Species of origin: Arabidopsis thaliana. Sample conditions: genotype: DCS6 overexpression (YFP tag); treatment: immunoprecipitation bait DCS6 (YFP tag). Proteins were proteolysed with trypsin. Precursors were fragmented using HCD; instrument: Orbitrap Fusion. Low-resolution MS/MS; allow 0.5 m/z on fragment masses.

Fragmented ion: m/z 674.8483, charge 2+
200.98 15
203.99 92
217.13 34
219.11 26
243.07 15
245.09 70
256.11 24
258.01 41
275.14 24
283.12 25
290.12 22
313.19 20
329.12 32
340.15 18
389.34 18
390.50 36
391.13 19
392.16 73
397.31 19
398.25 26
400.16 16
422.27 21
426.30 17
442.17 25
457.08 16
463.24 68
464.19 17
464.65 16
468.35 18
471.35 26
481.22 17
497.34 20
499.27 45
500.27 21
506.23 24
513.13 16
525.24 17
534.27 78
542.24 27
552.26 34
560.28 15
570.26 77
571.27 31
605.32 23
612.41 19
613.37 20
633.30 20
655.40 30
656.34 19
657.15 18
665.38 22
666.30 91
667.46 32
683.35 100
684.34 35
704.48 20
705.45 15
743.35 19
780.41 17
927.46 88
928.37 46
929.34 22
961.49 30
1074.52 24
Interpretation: AIAGEAGLPFFAAN 99%
PTMs: none
Monoisotopic mass: 1347.6823 Da
Mass error: -0.2 ppm
Explained intensity: 36%
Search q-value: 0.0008
Measured neutral mass: 1347.682 Da
Cleavage: one end was not made by the enzyme
Peaks accounted for: {"y2": 203.99, "y3": 275.14, "y4": 422.27, "b3": 256.11, "b4": 313.19, "b5": 442.17, "b6": 513.13, "b7": 570.26, "b8": 683.35, "b9": 780.41, "b10": 927.46, "b11": 1074.52, "b8-H2O": 665.38, "a7": 542.24, "b7-H2O or y5-NH3": 552.26, "b7 13C": 571.27, "b8 13C": 684.34, "b10 13C": 928.37}